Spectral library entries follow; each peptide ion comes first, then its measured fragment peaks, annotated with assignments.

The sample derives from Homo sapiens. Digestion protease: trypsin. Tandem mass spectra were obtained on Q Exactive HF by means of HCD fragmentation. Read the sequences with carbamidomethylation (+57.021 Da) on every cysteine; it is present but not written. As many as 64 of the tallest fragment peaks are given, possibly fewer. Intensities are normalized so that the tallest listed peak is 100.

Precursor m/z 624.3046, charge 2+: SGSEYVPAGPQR
(129.102,19)
(136.075,26) [Imm-Y]
(145.218,12)
(147.113,15)
(175.118,23) [y1+]
(199.071,19) [int SE-H2O]
(214.082,29) [b3-H2O+]
(217.082,18) [int SE]
(232.093,29) [b3+]
(234.884,13)
(239.095,22)
(241.082,15)
(257.223,14)
(263.350,13)
(293.116,18)
(298.653,13)
(313.177,20) [y6++]
(325.116,15)
(343.125,55) [b4-H2O+]
(361.135,26) [b4+]
(422.203,14)
(439.280,14)
(457.252,36) [y4+]
(467.183,18)
(506.187,32) [b5-H2O+]
(517.797,19)
(524.202,22) [b5+]
(564.702,16)
(578.251,18)
(608.319,24) [y6-NH3+]
(724.408,100) [y7+]
(887.470,93) [y8+]
(1127.217,16)
Est. probability: 0.99